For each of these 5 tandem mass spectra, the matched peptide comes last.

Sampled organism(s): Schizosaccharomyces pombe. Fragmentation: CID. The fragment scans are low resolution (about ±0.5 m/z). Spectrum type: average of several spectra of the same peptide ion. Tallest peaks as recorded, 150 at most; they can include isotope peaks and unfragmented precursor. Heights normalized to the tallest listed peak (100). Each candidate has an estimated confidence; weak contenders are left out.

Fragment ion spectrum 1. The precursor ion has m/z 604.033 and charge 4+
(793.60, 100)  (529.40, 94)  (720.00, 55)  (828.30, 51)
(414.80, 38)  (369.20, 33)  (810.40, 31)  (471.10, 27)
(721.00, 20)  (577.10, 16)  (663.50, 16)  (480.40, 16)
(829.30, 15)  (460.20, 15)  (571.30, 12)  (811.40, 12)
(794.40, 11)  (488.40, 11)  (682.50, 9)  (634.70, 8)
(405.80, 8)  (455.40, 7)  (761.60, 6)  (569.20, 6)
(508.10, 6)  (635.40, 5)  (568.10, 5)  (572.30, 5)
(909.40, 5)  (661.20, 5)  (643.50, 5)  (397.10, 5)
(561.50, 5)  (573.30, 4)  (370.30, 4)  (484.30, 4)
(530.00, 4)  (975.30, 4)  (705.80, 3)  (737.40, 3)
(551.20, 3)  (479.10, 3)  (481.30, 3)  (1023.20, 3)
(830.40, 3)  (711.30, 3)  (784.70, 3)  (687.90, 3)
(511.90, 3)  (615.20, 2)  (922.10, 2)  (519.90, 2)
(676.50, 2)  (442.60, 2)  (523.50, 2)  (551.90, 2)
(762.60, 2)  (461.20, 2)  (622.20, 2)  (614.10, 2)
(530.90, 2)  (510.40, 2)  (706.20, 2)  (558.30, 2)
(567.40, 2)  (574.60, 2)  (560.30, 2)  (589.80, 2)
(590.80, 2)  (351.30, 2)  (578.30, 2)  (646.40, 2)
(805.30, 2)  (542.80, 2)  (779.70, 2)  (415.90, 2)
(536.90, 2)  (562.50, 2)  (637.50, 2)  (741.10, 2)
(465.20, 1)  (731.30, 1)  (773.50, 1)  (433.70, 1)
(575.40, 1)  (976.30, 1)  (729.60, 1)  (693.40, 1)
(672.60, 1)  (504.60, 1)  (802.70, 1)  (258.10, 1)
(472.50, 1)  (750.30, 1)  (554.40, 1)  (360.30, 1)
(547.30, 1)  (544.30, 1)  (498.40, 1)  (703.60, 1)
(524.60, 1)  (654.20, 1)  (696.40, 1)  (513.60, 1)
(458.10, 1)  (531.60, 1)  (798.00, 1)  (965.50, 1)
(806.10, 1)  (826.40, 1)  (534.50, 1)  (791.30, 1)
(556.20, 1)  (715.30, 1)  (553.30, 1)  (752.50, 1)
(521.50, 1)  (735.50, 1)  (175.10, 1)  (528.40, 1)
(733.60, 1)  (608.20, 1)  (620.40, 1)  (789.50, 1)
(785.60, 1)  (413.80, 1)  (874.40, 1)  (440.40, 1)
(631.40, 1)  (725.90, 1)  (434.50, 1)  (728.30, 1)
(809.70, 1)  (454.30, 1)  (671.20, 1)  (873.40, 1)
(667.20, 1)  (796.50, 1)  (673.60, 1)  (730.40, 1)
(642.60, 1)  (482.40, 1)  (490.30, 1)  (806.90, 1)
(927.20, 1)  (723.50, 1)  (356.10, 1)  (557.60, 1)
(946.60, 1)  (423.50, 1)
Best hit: KIEGQHWEIM[Oxidation]GIM[Oxidation]PC[Carbamidomethyl]SDPPR (almost certain)
Matched peaks: y(3) at 369.20; y(4) at 484.30; y(5) at 571.30; y(7) at 828.30; y(7)^2 at 414.80; y(8) at 975.30; y(8)^2 at 488.40; b(10)^2 at 634.70; b(11)^2 at 663.50; b(12)^2 at 720.00; b(12)^3 at 480.40; b(13)^2 at 793.60; b(13)^3 at 529.40; b(15)^2 at 922.10; b(17)^3 at 682.50; y(7)-H2O at 810.40; y(3)+i at 370.30; y(5)+i at 572.30; y(7)-H2O+i at 811.40; y(7)+i at 829.30; y(8)+i at 976.30

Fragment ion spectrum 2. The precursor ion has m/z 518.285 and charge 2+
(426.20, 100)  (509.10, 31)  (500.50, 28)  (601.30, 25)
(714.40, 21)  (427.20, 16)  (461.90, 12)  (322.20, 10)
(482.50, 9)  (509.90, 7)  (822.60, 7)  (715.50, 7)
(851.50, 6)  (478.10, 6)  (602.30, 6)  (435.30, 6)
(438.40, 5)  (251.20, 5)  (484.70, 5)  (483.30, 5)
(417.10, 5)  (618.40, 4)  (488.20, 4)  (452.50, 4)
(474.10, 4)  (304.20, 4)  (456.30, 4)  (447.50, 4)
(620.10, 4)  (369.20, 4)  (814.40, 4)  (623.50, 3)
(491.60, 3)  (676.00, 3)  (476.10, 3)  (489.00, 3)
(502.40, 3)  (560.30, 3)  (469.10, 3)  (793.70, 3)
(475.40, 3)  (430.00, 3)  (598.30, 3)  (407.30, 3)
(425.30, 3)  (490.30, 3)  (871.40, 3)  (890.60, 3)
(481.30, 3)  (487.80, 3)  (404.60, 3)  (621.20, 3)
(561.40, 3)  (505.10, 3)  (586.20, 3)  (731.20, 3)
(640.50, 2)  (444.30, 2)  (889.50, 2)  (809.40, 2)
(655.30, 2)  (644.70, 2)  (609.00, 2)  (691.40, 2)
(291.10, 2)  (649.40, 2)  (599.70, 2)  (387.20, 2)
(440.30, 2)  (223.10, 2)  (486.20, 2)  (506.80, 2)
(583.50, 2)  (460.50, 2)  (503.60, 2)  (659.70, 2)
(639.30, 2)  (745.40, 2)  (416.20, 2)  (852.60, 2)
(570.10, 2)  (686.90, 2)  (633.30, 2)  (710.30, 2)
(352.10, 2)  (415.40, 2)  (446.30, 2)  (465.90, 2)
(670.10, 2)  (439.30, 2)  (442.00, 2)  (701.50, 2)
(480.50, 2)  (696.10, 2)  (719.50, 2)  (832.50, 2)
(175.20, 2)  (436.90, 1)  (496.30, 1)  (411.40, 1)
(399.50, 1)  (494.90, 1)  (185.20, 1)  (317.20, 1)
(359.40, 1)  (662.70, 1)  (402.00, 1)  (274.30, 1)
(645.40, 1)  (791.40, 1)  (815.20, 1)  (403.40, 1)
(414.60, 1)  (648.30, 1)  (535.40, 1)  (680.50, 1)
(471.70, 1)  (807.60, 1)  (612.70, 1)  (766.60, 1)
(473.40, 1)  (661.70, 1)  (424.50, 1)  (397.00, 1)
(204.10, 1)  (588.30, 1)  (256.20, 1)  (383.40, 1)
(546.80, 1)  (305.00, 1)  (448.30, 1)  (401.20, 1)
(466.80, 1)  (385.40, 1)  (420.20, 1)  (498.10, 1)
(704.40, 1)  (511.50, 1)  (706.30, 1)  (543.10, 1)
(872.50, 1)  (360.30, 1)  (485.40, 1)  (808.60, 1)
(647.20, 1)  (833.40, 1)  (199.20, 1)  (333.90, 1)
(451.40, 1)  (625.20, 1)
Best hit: LAHLYFSGK (almost certain)
Matched peaks: y(3) at 291.10; y(5) at 601.30; y(6) at 714.40; y(7) at 851.50; y(7)^2 at 426.20; y(8)^2 at 461.90; b(3) at 322.20; b(4) at 435.30; b(5) at 598.30; b(8) at 889.50; b(3)-H2O at 304.20; b(7)-H2O at 814.40; p-H2O^2 at 509.10; y(5)+i at 602.30; y(6)+i at 715.50; y(7)+i at 852.60

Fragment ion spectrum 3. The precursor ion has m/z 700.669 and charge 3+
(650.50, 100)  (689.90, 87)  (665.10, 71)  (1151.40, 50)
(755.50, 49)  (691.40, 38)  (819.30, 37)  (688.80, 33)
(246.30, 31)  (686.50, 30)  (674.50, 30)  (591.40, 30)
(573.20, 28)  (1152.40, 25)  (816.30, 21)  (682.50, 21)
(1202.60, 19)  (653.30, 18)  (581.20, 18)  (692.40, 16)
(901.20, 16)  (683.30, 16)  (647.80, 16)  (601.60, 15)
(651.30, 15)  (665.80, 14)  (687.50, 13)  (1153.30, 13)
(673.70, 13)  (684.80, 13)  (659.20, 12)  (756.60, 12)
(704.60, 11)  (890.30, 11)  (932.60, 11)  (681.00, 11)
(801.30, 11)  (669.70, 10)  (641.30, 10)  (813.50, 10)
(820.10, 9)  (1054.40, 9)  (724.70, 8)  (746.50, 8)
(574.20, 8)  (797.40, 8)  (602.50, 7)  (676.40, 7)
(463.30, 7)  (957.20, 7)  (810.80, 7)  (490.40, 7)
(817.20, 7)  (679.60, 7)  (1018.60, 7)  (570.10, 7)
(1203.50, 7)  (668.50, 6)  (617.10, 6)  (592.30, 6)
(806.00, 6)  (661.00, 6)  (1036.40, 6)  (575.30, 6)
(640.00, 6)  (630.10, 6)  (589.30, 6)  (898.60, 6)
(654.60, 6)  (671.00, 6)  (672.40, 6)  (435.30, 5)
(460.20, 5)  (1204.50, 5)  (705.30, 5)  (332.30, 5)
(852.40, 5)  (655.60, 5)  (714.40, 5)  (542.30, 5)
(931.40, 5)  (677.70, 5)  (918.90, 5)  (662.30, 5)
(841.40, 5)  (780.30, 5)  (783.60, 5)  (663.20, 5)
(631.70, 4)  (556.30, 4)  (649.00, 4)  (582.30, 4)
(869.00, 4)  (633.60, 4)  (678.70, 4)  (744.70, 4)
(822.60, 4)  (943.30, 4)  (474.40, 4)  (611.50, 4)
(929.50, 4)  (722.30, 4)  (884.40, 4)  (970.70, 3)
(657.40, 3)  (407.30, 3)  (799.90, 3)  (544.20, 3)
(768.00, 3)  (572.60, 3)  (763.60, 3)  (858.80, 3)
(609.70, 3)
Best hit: LSYVQLPPPSSDYYEDAR (almost certain)
Matched peaks: y(2) at 246.30; y(4) at 490.40; y(5) at 653.30; y(6) at 816.30; y(7) at 931.40; y(8) at 1018.60; y(10) at 1202.60; y(11)^2 at 650.50; y(13)^2 at 755.50; y(14)^2 at 819.30; y(15)^2 at 869.00; b(4) at 463.30; b(5) at 591.40; b(6) at 704.60; b(8) at 898.60; b(13)^2 at 724.70; y(11)-H2O^2 at 641.30; y(12)-H2O^2 at 689.90; y(13)-H2O^2 at 746.50; b(6)-H2O at 686.50; b(5)+i at 592.30; b(6)-H2O+i at 687.50; y(6)+i at 817.20; y(10)+i at 1203.50

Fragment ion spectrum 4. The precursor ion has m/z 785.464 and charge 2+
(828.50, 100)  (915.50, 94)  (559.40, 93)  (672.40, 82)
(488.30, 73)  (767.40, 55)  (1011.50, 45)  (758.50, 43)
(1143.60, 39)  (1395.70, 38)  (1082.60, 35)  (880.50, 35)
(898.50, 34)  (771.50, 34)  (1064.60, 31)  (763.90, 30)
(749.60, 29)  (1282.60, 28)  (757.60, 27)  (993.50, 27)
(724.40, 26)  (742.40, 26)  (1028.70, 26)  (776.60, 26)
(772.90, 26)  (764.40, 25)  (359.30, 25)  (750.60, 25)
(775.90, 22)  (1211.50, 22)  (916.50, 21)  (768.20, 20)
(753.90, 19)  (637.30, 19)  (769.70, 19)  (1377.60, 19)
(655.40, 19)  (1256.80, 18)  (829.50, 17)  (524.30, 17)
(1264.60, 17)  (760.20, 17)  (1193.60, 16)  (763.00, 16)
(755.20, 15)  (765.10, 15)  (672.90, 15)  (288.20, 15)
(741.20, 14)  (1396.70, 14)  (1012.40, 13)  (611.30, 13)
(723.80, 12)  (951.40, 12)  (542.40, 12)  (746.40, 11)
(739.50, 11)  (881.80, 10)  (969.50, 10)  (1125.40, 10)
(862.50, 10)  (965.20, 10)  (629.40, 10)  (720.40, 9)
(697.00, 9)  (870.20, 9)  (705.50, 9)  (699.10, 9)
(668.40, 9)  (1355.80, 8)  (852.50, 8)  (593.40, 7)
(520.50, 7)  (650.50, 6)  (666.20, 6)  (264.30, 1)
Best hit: LTVIDISGVLAEAIR (almost certain)
Matched peaks: y(2) at 288.20; y(3) at 359.30; y(4) at 488.30; y(5) at 559.40; y(6) at 672.40; y(7) at 771.50; y(8) at 828.50; y(9) at 915.50; y(10) at 1028.70; y(11) at 1143.60; y(12) at 1256.80; y(13) at 1355.80; b(5) at 542.40; b(6) at 655.40; b(7) at 742.40; b(9) at 898.50; b(10) at 1011.50; b(11) at 1082.60; b(13) at 1282.60; b(14) at 1395.70; b(5)-H2O at 524.30; b(6)-H2O at 637.30; b(7)-H2O at 724.40; b(9)-H2O at 880.50; b(10)-H2O at 993.50; b(11)-H2O at 1064.60; b(12)-H2O at 1193.60; b(13)-H2O at 1264.60; p-H2O^2 at 776.60; y(8)+i at 829.50; y(9)+i at 916.50; b(10)+i at 1012.40; b(14)+i at 1396.70

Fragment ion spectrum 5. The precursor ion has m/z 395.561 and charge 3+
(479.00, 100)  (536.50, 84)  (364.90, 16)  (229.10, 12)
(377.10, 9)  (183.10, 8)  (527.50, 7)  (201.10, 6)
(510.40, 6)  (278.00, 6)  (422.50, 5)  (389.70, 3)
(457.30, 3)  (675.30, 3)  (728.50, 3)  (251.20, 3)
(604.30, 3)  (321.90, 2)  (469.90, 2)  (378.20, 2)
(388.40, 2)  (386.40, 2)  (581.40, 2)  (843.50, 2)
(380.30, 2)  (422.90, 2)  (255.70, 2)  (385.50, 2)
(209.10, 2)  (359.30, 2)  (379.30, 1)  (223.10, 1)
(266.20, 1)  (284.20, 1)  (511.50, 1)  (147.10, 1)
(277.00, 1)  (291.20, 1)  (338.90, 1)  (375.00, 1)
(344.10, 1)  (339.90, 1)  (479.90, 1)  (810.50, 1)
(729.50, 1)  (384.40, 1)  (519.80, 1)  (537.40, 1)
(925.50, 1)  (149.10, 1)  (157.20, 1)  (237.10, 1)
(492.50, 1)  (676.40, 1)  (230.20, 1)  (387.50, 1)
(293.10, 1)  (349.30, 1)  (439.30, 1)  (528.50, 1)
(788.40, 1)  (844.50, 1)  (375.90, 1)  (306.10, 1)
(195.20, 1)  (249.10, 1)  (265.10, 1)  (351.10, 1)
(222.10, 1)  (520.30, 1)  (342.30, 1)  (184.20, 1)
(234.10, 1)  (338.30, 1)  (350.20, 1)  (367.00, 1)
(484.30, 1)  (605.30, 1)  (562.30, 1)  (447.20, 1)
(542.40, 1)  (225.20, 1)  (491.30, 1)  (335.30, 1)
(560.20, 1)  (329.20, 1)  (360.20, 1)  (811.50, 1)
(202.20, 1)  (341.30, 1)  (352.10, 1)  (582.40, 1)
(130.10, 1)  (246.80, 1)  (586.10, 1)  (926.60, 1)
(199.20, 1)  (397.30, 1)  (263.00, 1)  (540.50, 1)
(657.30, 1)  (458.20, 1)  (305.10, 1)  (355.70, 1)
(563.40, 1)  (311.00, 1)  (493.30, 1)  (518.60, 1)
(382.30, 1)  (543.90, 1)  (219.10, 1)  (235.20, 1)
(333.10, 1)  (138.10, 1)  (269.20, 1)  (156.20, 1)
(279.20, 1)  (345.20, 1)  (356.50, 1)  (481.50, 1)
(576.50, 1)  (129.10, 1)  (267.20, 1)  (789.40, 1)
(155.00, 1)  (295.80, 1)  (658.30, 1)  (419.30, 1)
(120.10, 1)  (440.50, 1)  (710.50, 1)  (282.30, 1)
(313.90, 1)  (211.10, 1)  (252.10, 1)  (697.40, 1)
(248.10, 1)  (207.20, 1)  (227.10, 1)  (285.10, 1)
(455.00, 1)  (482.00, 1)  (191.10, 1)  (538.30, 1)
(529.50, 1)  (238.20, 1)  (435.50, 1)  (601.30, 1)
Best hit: LDLDFALIHK (almost certain)
Matched peaks: y(4) at 510.40; y(6) at 728.50; y(6)^2 at 364.90; y(7)^2 at 422.50; y(8)^2 at 479.00; y(9)^2 at 536.50; b(2) at 229.10; b(4) at 457.30; b(5) at 604.30; b(6) at 675.30; y(8)-H2O^2 at 469.90; y(9)-H2O^2 at 527.50; a(2) at 201.10; p-H2O^3 at 389.70; b(4)+i at 458.20; y(4)+i at 511.50; b(5)+i at 605.30; b(6)+i at 676.40; y(6)+i at 729.50